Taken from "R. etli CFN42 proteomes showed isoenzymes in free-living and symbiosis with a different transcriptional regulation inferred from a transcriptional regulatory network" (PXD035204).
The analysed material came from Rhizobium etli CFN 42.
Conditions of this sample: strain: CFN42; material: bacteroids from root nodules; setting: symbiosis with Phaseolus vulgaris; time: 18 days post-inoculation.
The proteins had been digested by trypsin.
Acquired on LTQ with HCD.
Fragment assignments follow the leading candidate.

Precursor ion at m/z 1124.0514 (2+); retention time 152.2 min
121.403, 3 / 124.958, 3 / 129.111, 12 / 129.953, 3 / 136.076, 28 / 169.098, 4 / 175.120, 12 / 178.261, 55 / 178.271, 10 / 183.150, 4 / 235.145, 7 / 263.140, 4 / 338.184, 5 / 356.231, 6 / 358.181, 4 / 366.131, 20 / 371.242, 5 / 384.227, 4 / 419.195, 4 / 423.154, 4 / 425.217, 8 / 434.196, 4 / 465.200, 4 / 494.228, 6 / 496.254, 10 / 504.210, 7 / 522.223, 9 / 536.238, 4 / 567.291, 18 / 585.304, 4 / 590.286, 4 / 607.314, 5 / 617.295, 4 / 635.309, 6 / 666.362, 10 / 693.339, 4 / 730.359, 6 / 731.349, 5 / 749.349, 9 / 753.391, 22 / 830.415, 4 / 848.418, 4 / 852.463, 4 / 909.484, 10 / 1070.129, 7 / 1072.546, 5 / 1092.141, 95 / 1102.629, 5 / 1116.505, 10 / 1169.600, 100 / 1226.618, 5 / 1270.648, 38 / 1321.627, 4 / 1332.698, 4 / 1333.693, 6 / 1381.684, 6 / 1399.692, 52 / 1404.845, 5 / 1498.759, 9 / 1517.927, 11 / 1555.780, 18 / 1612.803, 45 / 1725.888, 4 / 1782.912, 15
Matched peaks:
ion	m/z
y_1	175.120
y_2	338.184
y_3	425.217
y_4	496.254
y_5	567.291
y_6	666.362
y_7	753.391
y_8	852.463
y_9	909.484
y_10	1072.546
y_11	1169.600
y_11^2	585.304
y_12	1270.648
y_13	1399.692
y_14	1498.759
y_15	1555.780
y_16	1612.803
y_17	1725.888
y_18	1782.912
b_3	366.131
b_4	465.200
b_5	522.223
b_6	635.309
b_8	749.349
b_9	848.418
y_13-18	1381.684
b_5-18	504.210
b_6-18	617.295
b_9-18	830.415
a_5	494.228
a_6	607.314
int(YV-28)	235.145
int(YV)	263.140
int(TPYG)	419.195
imm(Y)	136.076
Potential peptides: {"SDYVGLGGVETPYGVSVAASYR": "firm"}
Precursor error: +1.2 ppm
Intensity explained: 64%
Backbone bonds with an ion: 19 of 21
Species: Rhizobium etli
Order not fixed by the main ion series: S1-Y3